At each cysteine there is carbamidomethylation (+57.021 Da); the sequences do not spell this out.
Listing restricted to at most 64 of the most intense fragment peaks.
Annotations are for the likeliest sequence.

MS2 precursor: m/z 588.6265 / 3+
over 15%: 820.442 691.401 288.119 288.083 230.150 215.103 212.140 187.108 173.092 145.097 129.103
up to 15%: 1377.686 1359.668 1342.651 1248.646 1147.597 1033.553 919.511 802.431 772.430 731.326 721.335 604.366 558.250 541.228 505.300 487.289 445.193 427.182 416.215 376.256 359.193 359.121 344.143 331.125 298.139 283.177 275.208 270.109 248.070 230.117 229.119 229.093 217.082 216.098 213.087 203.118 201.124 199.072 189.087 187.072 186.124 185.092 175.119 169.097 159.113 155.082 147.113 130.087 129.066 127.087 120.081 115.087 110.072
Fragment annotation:
147.113	y1 +K
275.208	y2 +K
376.256	y3 +T
505.300	y4 +E
604.366	y5 +V
691.401	y6 +S
820.442	y7 +E
919.511	y8 +V
1033.553	y9 +N
1147.597	y10 +N
1248.646	y11 +T
1377.686	y12 +E
173.092	b2 +TA
288.119	b3 +D
731.326	b7
129.103	y1-18
130.087	y1-17
487.289	y4-18
802.431	y7-18
1359.668	y12-18
155.082	b2-18
270.109	b3-18
145.097	a2
159.113	internal-SV-28
169.097	internal-SV-18
187.072	internal-AD
187.108	internal-SV
189.087	internal-ES-28
199.072	internal-ES-18
201.124	internal-VE-28
212.140	internal-TK-18
215.103	internal-DV
216.098	internal-TN
217.082	internal-ES
229.093	internal-NN
229.119	internal-VE
230.150	internal-TK
344.143	internal-DVE
359.193	internal-ETK
445.193	internal-DVET
What it could be:
1. TADVETNNVESVETKK	99%
Error: -0.5 ppm
Matched intensity: 82%
Backbone bonds with an ion: 14 of 15
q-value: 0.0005
Neutral mass: 1762.858 Da

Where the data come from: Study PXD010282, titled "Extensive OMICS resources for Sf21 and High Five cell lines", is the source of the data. The study's record names Spodoptera frugiperda and Trichoplusia ni. Conditions of this sample: strain: Sf21; material: cells; extract: tryptic peptides, high pH reversed-phase prefractionated; method: MaxQuant Andromeda peak list, HCD FTMS. Digestion of the proteins employed trypsin. Fragment peaks have been charge-reduced to 1+ wherever their charge could be determined.